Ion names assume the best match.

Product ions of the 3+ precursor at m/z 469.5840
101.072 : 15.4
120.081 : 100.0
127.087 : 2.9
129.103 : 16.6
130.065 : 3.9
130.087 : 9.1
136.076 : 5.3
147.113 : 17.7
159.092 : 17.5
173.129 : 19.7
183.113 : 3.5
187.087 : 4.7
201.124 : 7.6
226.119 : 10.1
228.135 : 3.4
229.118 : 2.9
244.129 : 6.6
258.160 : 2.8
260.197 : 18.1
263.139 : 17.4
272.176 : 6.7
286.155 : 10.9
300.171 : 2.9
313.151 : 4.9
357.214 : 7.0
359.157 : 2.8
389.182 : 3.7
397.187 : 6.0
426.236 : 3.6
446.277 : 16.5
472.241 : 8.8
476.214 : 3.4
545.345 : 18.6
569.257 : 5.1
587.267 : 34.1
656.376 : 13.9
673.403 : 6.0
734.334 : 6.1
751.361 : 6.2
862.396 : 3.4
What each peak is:
101.072: immonium Q
120.081: immonium F
129.103: y_1-H2O+
130.087: y_1-NH3+
147.113: y_1+
159.092: immonium W
201.124: internal-DL-CO
226.119: b_2-H2O+
228.135: internal-QV
229.118: internal-DL
244.129: b_2+
258.160: internal-VW-CO
260.197: y_2+
272.176: internal-WL-CO
286.155: internal-VW
300.171: internal-WL
357.214: b_3+
359.157: b_6-NH3++
446.277: y_3+
472.241: b_4+
545.345: y_4+
569.257: b_5-H2O+
587.267: b_5+
656.376: y_5-NH3+
673.403: y_5+
734.334: b_6+
862.396: b_7+
Sequences that fit:
#1 KDLDDFQVWLK | confident, 99%
Modified residues: none; Formula: C66H99N15O19; Error: +4.3 ppm; Intensity explained: 81%; Source protein: Spectrin beta chain (LOC116290061, A0A6P8HCV3); Residues: 1114-1124; Neutral mass: 1405.730 Da

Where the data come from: The sample was obtained from Actinia fragacea. Recorded for this sample: extract: SDT buffer protein extract, trypsin digest. Protease: trypsin. The spectra come from Q Exactive HF, and fragmentation was by HCD.